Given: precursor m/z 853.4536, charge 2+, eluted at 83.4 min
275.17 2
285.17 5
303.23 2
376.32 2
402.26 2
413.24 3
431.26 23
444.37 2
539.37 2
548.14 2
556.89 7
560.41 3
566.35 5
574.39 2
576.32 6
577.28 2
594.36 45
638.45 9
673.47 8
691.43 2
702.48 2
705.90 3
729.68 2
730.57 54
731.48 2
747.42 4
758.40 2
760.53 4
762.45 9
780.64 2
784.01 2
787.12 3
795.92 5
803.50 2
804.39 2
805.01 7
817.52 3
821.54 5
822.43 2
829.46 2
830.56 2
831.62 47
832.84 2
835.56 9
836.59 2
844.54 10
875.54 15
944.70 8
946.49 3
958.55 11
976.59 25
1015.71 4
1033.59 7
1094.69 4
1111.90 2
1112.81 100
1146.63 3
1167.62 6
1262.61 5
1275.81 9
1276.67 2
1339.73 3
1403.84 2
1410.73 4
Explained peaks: 376.32 [y1+]; 730.57 [y4+]; 831.62 [y5+]; 944.70 [y6+]; 1015.71 [y7+]; 1112.81 [y8+]; 556.89 [y8++]; 1275.81 [y9+]; 638.45 [y9++]; 784.01 [y11++]; 303.23 [b2+]; 431.26 [b3+]; 594.36 [b4+]; 691.43 [b5+]; 762.45 [b6+]; 875.54 [b7+]; 976.59 [b8+]; 1094.69 [y8-H2O+]; 285.17 [b2-H2O+]; 413.24 [b3-H2O+]; 576.32 [b4-H2O+]; 673.47 [b5-H2O+]; 958.55 [b8-H2O+]; 566.35 [a4+]; 844.54 [precursor-H2O++]; 731.48 [y4+ isotope]; 1276.67 [y9+ isotope]
Best hit: [+42.0106]-PYQYPALTPEQK[+229.1629]
Conf.: 0.99
PTMs: acetylation on the N-terminus and a TMT 6/10/11-plex tag on K12
Intensity explained: 79%
Bond coverage: 9 of 11
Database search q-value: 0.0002
Order taken from the database: P9-Q11

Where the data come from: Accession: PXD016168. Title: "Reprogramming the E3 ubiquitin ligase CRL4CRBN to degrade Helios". Sample: Homo sapiens. Sample details: run type: fraction series; strain: Jurkat; material: cells; health: T-cell acute lymphoblastic leukemia cell line; time: 4 hours; tmt channels: vehicle (DMSO) x3, ALV1 1 µM, ALV2 1 µM; fraction: 23. The protease used was trypsin. Instrument and fragmentation method: Orbitrap Fusion Lumos, CID. The fragment scans are low resolution (about ±0.5 m/z).